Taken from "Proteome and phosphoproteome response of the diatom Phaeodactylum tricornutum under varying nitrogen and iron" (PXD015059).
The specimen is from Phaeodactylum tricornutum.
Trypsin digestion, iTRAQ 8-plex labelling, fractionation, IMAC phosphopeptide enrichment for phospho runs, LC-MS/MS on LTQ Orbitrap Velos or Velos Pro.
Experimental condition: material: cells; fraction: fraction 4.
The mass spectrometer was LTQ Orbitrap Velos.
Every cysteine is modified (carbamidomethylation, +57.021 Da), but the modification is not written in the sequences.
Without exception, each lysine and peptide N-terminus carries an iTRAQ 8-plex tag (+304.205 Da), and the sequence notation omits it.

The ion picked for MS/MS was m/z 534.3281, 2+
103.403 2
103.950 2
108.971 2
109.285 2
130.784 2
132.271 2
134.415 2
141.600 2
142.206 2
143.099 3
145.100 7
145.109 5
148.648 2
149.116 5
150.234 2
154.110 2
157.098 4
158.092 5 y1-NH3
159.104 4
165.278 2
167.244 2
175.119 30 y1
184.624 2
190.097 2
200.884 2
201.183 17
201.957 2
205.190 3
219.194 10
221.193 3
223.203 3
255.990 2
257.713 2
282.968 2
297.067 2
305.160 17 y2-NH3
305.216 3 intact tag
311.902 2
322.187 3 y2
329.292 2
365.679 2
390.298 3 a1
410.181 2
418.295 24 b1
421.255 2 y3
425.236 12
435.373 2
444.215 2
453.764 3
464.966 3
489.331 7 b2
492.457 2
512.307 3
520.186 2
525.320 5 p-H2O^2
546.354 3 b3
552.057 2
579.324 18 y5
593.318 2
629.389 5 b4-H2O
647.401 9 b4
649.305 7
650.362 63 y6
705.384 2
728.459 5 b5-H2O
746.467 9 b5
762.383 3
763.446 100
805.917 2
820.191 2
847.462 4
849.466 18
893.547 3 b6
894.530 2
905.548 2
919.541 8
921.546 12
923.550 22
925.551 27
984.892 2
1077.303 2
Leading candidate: IAGTVFR
Conf.: 0.99
Mods: only the fixed ones
Calculated mass: 1066.6442 Da
Precursor mass error: -2.4 ppm
Explained intensity: 37%
Backbone bonds with an ion: 6 of 6
Neutral mass: 1066.642 Da